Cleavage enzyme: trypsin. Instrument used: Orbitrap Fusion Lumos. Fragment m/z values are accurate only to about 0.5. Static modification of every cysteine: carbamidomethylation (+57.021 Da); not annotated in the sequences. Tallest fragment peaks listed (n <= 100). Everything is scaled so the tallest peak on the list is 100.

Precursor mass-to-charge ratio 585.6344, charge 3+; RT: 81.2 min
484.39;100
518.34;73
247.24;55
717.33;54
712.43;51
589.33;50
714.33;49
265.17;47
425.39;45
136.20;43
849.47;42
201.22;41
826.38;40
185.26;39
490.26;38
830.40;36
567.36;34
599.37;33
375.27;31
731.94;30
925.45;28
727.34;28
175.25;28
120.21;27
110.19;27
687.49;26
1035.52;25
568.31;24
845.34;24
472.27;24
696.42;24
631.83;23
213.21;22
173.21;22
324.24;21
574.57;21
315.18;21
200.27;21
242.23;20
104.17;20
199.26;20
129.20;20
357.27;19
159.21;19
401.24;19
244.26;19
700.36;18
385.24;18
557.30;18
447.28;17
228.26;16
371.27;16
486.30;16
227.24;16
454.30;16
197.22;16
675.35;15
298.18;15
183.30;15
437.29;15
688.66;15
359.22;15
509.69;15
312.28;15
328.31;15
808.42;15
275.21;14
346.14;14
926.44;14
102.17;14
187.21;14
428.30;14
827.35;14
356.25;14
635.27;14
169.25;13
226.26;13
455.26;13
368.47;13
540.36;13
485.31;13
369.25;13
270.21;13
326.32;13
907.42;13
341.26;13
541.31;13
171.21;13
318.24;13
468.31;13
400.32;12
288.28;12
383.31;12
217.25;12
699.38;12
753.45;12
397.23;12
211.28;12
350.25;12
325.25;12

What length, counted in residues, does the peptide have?
14 residues long.

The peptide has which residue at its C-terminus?
Leucine or isoleucine, written L/I.

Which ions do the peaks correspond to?
y2 288.28; y4 484.39; y5 599.37; y6 712.43; y7 849.47; y7++ 425.39; y8 1035.52; y8++ 518.34; y10++ 631.83; y11++ 696.42; y12++ 731.94; y2-H2O 270.21; a2 265.17; b3-H2O or y8+++ 346.14; imm(H) 110.19; imm(Y) 136.20; imm(W) 159.21; y4 iso1 485.31

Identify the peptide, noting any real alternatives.
EYAENIWHIDPVRL
Estimated probability: 0.99

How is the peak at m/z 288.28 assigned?
At m/z 288.28: y2, corresponding to the last 2 residues (RL), charge 1+.